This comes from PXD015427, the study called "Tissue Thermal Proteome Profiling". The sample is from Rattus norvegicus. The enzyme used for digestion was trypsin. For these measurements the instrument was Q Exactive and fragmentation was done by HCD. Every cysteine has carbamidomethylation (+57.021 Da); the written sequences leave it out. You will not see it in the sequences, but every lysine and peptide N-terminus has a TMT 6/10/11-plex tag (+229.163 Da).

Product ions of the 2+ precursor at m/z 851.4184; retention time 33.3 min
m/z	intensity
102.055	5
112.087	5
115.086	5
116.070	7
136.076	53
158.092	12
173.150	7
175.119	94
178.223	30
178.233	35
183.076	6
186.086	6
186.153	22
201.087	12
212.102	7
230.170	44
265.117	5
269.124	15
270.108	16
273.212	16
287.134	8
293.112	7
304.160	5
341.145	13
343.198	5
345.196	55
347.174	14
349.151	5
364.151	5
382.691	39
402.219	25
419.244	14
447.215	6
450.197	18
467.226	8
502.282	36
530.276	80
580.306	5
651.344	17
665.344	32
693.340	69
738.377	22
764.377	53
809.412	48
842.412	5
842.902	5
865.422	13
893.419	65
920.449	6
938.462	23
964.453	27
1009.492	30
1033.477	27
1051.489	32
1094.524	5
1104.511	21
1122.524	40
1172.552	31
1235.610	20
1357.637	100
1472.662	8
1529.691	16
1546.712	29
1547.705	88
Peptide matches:
1. N[+0.9840]GQYAEASALYER, very strong, 99%
Theoretical neutral mass: 1700.8209 Da; Error: +0.8 ppm; Matched intensity: 75%; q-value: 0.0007; From protein: Mitochondrial import receptor subunit TOM34 (Tomm34, A0A8I6AAW4); Location: 22-34; Organism: Rattus norvegicus; Residues the ladder does not order: none
Labelled peaks:
102.055	5	immonium E
112.087	5	immonium R-NH3
115.086	5	unknown
116.070	7	unknown
136.076	53	immonium Y
158.092	12	y1-NH3
173.150	7	unknown
175.119	94	y1
178.223	30	unknown
178.233	35	unknown
183.076	6	internal-AE-H2O
186.086	6	internal-GQ
186.153	22	unknown
201.087	12	internal-AE
212.102	7	unknown
230.170	44	whole tag
265.117	5	internal-YE-CO
269.124	15	unknown
270.108	16	unknown
273.212	16	unknown
287.134	8	y2-NH3
293.112	7	internal-YE
304.160	5	y2
341.145	13	unknown
343.198	5	internal-ASAL
345.196	55	b1
347.174	14	unknown
349.151	5	internal-GQY
364.151	5	internal-YAE
382.691	39	unknown
402.219	25	b2
419.244	14	unknown
447.215	6	unknown
450.197	18	y3-NH3
467.226	8	y3
502.282	36	a3
530.276	80	b3
580.306	5	y4
651.344	17	y5
665.344	32	a4
693.340	69	b4
738.377	22	y6
764.377	53	b5
809.412	48	y7
842.412	5	precursor-H2O^2
842.902	5	precursor-NH3^2
865.422	13	a6
893.419	65	b6
920.449	6	y8-H2O
938.462	23	y8
964.453	27	b7
1009.492	30	y9
1033.477	27	b8-H2O
1051.489	32	b8
1094.524	5	a9
1104.511	21	b9-H2O
1122.524	40	b9
1172.552	31	y10
1235.610	20	b10
1357.637	100	y12
1472.662	8	unknown
1529.691	16	unknown
1546.712	29	unknown
1547.705	88	unknown